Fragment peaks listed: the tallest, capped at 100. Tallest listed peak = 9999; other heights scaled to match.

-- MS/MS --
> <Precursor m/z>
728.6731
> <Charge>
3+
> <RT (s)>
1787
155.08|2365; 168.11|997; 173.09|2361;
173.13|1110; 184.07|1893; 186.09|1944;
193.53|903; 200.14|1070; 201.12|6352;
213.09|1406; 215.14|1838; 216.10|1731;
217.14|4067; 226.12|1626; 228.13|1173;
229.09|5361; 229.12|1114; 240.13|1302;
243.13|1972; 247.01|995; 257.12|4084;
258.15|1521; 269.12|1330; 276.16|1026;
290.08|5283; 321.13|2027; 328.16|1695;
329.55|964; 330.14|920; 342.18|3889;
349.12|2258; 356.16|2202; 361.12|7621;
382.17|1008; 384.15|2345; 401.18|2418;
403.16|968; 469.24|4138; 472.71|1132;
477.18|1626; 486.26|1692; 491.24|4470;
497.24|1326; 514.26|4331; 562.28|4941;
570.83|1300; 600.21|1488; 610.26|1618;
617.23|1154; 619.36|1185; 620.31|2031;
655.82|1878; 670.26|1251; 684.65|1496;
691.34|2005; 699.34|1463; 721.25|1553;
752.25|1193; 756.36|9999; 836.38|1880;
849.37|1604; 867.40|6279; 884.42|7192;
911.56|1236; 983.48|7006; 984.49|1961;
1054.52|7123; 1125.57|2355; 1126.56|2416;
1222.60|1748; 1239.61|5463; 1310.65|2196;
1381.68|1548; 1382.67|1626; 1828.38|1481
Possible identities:
- ATNNLC[+57.0215]EAANAAVQGHASQEK [almost certain]
PTMs: carbamidomethylation on C6 | Precursor error: -2.3 ppm | Matched intensity: 66% | Measured neutral mass: 2182.997 Da
Ions assigned: 276.16: y2, 491.24: y4, 562.28: y5, 699.34: y6, 756.36: y7, 884.42: y8, 983.48: y9, 1054.52: y10, 1125.57: y11, 1239.61: y12, 620.31: y12(2+), 1310.65: y13, 655.82: y13(2+), 1381.68: y14, 691.34: y14(2+), 173.09: b2, 401.18: b4, 514.26: b5, 258.15: y2-18, 867.40: y8-17, 1222.60: y12-17, 155.08: b2-18, 269.12: b3-18, 384.15: b4-17, 497.24: b5-17, 486.26: a5, 186.09: AN internal, 200.14: NL-28 internal, 216.10: TN internal, 228.13: NL internal, 229.09: NN internal, 257.12: AAN internal, 290.08: C[+57.0215]E internal, 328.16: AANA internal, 330.14: TNN internal, 342.18: NNL internal, 361.12: C[+57.0215]EA internal, 403.16: LC[+57.0215]E internal

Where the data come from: The sample was sourced from Homo sapiens. Fragmentation was done with HCD.